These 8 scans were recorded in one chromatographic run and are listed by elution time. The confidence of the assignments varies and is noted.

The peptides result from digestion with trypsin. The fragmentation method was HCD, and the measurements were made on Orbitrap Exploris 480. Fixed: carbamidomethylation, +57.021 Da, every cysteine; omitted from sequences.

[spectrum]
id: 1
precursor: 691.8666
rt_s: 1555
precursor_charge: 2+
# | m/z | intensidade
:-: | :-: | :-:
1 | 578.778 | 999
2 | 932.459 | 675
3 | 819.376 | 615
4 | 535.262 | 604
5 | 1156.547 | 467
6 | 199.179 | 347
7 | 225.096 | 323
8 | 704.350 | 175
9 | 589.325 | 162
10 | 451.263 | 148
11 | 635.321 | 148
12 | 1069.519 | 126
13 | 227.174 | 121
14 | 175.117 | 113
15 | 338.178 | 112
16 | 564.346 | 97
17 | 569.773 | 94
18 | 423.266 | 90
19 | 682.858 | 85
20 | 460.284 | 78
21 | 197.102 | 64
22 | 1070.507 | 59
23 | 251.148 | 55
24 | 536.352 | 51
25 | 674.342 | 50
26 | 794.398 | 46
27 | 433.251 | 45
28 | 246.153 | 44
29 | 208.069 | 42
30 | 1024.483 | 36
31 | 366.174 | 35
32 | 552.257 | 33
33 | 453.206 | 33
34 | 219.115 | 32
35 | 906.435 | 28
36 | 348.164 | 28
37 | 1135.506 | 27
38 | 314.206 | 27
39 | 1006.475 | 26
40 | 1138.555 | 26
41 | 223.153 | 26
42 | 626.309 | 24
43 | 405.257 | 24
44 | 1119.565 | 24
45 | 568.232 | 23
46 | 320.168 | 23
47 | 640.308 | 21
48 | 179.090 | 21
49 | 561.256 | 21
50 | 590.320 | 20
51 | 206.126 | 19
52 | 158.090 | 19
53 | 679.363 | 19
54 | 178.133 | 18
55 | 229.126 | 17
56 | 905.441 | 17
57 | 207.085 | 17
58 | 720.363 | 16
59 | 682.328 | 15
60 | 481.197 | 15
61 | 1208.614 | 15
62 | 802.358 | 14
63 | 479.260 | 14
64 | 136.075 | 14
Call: unidentified

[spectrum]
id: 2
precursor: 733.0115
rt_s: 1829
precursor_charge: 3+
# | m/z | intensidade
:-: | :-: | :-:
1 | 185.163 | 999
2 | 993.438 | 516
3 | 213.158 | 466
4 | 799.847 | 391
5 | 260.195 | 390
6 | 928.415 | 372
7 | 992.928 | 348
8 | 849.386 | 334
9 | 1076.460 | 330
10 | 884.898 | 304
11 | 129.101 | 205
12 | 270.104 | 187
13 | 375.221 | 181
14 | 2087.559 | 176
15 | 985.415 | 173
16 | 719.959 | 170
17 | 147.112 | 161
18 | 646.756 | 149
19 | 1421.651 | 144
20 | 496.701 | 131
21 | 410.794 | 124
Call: VLESAVANAEHN[+0.9840]EGADVDDLK
Conf.: 0.75
Close rivals: VLESAVAN[+0.9840]AEHNEGADVDDLK (prob. 0.05)
Ions assigned (first sequence): y1-H2O+ (129.101), y1+ (147.112), a2+ (185.163), b2+ (213.158), y2+ (260.195), y3+ (375.221), y15++ (799.847), y16++ (849.386), y17++ (884.898), y18++ (928.415), y19++ (992.928), y19++ isotope (993.438), y10+ (1076.460)

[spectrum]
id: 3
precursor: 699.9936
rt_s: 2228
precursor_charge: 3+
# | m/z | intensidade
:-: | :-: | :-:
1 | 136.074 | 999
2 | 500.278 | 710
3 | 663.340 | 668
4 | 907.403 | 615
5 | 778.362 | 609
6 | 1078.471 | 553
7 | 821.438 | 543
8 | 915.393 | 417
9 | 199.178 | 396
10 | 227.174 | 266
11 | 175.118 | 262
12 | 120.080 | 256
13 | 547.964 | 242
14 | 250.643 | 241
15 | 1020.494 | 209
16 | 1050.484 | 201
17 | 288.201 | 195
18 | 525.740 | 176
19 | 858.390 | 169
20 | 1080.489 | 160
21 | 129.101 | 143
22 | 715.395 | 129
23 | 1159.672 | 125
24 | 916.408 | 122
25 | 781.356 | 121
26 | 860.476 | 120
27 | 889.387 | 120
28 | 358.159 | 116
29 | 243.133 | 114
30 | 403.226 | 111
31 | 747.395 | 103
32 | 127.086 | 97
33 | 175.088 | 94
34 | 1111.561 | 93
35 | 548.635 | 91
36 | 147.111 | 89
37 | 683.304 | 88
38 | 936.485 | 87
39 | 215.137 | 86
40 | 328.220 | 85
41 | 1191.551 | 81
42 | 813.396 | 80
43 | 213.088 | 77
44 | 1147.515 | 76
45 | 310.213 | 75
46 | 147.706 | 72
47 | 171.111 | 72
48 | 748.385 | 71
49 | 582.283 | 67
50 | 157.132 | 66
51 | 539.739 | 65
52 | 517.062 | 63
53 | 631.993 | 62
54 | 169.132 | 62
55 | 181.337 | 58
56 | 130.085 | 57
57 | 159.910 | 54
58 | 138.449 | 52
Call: AMQIHGGYGYLEDYPVER
Conf.: 0.90
Modified residues: none
Explained intensity: 56%
Bonds covered: 9 of 17
Ions assigned: immonium Y (136.074), a2+ (175.088), y1+ (175.118), int. LE-CO (215.137), int. LE (243.133), y4++ (250.643), int. LED (358.159), y3+ (403.226), y4+ (500.278), b10++ (539.739), y5+ (663.340), y6+ (778.362), b8+ (858.390), b16-NH3++ (889.387), y7+ (907.403), b9+ (915.393), y8+ (1020.494), b10+ (1078.471), b11+ (1191.551)

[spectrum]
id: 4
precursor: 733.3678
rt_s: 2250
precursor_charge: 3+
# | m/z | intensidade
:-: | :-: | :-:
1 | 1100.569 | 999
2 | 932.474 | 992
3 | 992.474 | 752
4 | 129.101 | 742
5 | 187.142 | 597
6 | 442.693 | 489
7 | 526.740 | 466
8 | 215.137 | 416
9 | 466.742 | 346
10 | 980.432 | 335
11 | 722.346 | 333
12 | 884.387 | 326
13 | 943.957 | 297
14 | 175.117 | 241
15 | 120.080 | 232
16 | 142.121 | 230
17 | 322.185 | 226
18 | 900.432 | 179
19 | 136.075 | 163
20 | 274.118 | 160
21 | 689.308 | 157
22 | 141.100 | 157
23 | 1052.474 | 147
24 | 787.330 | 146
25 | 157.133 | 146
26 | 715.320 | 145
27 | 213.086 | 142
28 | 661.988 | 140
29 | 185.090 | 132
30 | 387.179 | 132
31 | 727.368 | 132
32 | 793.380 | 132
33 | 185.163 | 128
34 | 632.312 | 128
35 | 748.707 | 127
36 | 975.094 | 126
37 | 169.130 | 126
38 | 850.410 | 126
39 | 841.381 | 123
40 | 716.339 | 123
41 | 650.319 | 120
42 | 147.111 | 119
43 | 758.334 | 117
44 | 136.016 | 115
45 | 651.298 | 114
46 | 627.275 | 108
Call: LTPSTEGFHQPAPLAEAD[+14.0157]FR
Conf.: 0.25
Close rivals: LTPSTEGFHQPAPLAE[+14.0157]ADFR (prob. 0.15)
Ions assigned (first sequence): immonium F (120.080), y1+ (175.117), int. PS (185.090), a2+ (187.142), b2+ (215.137), y2+ (322.185), y8++ (466.742), y5+ (651.298), y18+++ (661.988), y6+ (722.346), parent-H2O+++ (727.368), y15-NH3++ (841.381), y16++ (900.432), y8+ (932.474), y17++ (943.957), y18++ (992.474), y10+ (1100.569)

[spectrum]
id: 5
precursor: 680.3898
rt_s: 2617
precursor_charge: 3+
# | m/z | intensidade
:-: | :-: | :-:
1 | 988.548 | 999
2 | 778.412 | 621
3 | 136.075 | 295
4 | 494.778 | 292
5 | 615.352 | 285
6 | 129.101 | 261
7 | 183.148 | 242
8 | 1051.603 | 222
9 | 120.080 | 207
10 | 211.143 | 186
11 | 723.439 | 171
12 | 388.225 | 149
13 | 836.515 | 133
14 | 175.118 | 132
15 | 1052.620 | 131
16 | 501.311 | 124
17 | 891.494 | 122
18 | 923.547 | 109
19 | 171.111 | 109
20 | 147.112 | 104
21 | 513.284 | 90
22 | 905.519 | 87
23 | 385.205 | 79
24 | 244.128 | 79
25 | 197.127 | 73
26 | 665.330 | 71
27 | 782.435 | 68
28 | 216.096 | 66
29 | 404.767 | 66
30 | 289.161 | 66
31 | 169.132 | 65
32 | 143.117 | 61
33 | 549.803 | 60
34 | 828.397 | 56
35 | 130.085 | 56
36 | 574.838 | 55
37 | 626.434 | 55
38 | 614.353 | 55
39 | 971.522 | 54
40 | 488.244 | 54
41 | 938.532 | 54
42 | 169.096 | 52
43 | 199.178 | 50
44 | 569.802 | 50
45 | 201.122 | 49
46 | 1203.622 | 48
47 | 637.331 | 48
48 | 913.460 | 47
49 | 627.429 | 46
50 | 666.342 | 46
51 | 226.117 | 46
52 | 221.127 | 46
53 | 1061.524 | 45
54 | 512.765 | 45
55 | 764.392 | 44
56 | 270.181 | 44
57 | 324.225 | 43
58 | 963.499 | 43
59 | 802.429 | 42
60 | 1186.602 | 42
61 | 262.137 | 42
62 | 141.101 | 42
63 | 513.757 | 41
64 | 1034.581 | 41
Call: LGVDK[+14.0157]PVISQPLYNIVNR
Conf.: 0.55
Close rivals: LGVD[+14.0157]KPVISQPLYNIVNR (prob. 0.30)
Ions assigned (first sequence): immonium Y (136.075), a2+ (143.117), int. PV-CO (169.132), b2+ (171.111), y1+ (175.118), int. PL-CO (183.148), int. PV (197.127), int. IS (201.122), int. PL (211.143), int. SQ (216.096), int. QP (226.117), b3+ (270.181), y2+ (289.161), b4+ (385.205), y3+ (388.225), int. PLYN (488.244), y8++ (494.778), y4+ (501.311), b11++ (574.838), y5+ (615.352), b7+ (723.439), y6+ (778.412), b8+ (836.515), y7+ (891.494), b9+ (923.547), y8-NH3+ (971.522), y8+ (988.548), b10-NH3+ (1034.581), b10+ (1051.603), y10-NH3+ (1186.602), y10+ (1203.622)

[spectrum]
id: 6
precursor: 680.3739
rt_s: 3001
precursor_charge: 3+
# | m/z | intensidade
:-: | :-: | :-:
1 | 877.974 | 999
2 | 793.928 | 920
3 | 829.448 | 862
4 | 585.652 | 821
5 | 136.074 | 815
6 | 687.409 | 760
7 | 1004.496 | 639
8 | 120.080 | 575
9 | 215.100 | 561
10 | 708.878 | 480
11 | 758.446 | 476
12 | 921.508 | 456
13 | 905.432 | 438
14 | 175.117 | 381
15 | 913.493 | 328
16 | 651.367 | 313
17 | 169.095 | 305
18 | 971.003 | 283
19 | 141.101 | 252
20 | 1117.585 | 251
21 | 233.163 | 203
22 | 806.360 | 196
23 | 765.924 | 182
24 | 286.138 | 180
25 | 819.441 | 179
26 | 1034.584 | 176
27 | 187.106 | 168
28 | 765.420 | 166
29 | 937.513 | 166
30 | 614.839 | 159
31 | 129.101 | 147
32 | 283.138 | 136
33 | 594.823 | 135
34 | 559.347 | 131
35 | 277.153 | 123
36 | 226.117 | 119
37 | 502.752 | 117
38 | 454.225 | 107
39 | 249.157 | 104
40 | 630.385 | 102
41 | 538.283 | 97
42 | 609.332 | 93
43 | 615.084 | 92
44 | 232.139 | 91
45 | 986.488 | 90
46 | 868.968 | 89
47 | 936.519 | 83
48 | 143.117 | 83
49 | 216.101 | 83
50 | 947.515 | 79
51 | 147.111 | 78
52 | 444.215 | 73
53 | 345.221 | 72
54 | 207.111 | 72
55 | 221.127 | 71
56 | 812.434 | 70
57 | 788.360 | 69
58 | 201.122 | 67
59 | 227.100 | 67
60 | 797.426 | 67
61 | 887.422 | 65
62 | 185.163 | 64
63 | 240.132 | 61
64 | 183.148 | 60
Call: HPIVEDDVVIYAGATILGR selected as M+1
Conf.: 0.99
Modified residues: none
Explained intensity: 34%
Bonds covered: 11 of 18
Ions assigned: immonium Y (136.074), y1+ (175.117), y2+ (232.139), y3+ (345.221), b8-H2O++ (444.215), b9++ (502.752), y5+ (559.347), y6+ (630.385), y7+ (687.409), y8+ (758.446), b7+ (806.360), b8-H2O+ (887.422), b8+ (905.432), y9+ (921.508), b9-H2O+ (986.488), b9+ (1004.496), y10+ (1034.584), b10+ (1117.585)

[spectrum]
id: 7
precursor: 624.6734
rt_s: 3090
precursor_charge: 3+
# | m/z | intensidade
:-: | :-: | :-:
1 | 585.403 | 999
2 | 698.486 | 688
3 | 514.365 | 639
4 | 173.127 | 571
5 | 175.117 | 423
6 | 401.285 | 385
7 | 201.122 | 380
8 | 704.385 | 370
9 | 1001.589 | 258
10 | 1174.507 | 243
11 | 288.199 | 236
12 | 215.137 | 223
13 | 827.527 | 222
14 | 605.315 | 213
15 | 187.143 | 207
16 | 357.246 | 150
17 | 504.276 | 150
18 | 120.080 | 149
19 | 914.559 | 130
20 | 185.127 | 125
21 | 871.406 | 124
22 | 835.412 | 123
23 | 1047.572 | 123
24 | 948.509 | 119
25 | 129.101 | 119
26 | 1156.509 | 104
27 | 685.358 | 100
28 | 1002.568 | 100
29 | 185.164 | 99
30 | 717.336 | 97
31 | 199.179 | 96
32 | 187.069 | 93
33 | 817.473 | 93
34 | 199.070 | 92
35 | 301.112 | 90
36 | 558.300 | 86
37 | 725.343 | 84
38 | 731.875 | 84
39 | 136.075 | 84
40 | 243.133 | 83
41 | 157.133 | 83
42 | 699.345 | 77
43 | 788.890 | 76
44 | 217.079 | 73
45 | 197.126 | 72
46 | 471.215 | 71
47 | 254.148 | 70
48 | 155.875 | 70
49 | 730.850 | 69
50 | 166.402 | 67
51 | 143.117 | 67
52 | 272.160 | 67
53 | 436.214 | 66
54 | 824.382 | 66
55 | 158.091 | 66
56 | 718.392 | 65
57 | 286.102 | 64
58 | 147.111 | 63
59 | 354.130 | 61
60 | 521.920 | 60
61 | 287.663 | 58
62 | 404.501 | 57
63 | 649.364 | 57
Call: ITGLN[+0.9840]GQGESSELALLLR
Conf.: 0.90
Modified residues: deamidation on N5
Explained intensity: 57%
Bonds covered: 11 of 17
Ions assigned: int. LA-CO (157.133), y1-NH3+ (158.091), y1+ (175.117), int. LA (185.127), int. GE (187.069), a2+ (187.143), b2-H2O+ (197.126), int. ES-H2O (199.070), b2+ (215.137), int. ES (217.079), int. EL (243.133), b3-H2O+ (254.148), b3+ (272.160), y2+ (288.199), int. N[+0.9840]GQ (301.112), y3+ (401.285), y4+ (514.365), y5+ (585.403), y6+ (698.486), b8-NH3+ (725.343), y7+ (827.527), b9+ (871.406), y8+ (914.559), y9+ (1001.589), b12-H2O+ (1156.509), b12+ (1174.507)

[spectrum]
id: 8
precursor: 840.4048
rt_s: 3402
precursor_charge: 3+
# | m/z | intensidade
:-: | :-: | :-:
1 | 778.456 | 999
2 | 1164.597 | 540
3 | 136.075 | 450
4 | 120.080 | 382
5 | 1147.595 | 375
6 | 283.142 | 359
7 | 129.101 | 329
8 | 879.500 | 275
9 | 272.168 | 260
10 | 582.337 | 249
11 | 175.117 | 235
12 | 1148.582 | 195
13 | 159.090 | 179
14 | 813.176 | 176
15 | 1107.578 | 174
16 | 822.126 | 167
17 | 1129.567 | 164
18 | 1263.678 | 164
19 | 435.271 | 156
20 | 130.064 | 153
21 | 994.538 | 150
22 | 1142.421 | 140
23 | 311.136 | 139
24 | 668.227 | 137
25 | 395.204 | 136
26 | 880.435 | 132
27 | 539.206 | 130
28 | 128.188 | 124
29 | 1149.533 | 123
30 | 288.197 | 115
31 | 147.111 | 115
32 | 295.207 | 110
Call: FYTEEGNWDIVGNNTPVFFIR selected as M+1
Conf.: 0.95
Modified residues: none
Explained intensity: 65%
Bonds covered: 11 of 20
Ions assigned: immonium F (120.080), immonium Y (136.075), immonium W (159.090), y1+ (175.117), a2+ (283.142), y2+ (288.197), b2+ (311.136), y3+ (435.271), y4+ (582.337), y6+ (778.456), y7+ (879.500), y9+ (1107.578), b9+ (1142.421), y10-NH3+ (1147.595), y10+ (1164.597), y11+ (1263.678)